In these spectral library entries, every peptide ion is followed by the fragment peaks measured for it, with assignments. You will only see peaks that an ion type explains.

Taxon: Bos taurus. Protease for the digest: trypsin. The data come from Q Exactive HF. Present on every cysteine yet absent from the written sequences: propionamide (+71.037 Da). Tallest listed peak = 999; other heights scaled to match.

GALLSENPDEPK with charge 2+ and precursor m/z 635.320
129.066 = 115 <b2+>
129.102 = 187 <y1-H2O+>
147.112 = 182 <y1+>
173.128 = 136 <int(LS-CO)>
183.114 = 107 <int(LS-H2O)>
199.109 = 81 <int(EP-CO)>
201.123 = 98 <int(LS)>
227.103 = 122 <int(EP)>
242.149 = 999 <b3+>
244.164 = 350 <y2+>
355.197 = 160 <y3-H2O+>
456.174 = 74 <int(ENPD)>
585.288 = 260 <y5+>
699.329 = 145 <y6+>
828.373 = 170 <y7+>
915.402 = 727 <y8+>
1028.494 = 314 <y9+>
Chance of being right: 0.99

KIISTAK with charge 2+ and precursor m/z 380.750
60.045 = 86 <S immonium>
74.060 = 42 <T immonium>
84.081 = 999 <K-NH3 immonium>
86.097 = 191 <L/I immonium>
101.107 = 53 <a1+>
129.102 = 841 <y1-H2O+>
130.086 = 173 <y1-NH3+>
147.113 = 449 <y1+>
200.140 = 36 <y2-H2O+>
214.191 = 26 <a2+>
218.150 = 110 <y2+>
225.159 = 71 <b2-NH3+>
242.185 = 30 <b2+>
319.197 = 59 <y3+>
372.237 = 258 <p-NH3++>
406.226 = 137 <y4+>
501.300 = 35 <y5-H2O+>
519.313 = 397 <y5+>
632.398 = 212 <y6+>
Chance of being right: 0.99